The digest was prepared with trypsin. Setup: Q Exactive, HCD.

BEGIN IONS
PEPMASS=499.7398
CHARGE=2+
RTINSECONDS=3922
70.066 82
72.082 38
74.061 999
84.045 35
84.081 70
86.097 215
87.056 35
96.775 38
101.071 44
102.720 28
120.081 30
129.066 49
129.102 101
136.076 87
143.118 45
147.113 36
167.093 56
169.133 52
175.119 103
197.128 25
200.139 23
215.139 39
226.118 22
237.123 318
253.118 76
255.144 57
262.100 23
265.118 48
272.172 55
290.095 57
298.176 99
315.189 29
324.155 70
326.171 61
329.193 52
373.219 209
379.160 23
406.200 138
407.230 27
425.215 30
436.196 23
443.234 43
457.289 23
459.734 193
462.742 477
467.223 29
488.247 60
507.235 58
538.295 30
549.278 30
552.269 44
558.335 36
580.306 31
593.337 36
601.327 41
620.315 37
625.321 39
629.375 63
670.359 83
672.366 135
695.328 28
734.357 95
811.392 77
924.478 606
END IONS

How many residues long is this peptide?
Residues: 8.

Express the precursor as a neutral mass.
Taking the proton mass 1.00728 off the m/z and then multiplying by 2 gives 997.465 Da.

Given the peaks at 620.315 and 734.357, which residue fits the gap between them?
Subtraction gives 114.042, which matches the residue mass of asparagine (N) (114.043).

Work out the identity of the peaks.
175.119 y(1)+ +R, 436.196 y(3)+ +M(ox)N, 507.235 y(4)+ +A, 620.315 y(5)+ +L, 734.357 y(6)+ +N, 265.118 b(2)+ +TY, 379.160 b(3)+ +N, 443.234 y(4)-CH4SO+, 670.359 y(6)-CH4SO+, 74.061 a(1)+, 237.123 a(2)+, 86.097 immonium L/I, 87.056 immonium N, 136.076 immonium Y

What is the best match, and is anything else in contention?
TYNLAM(ox)NR
Est. probability: 0.99
Could also be: none in contention

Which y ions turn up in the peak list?
y1, y3, y4, y5 and y6.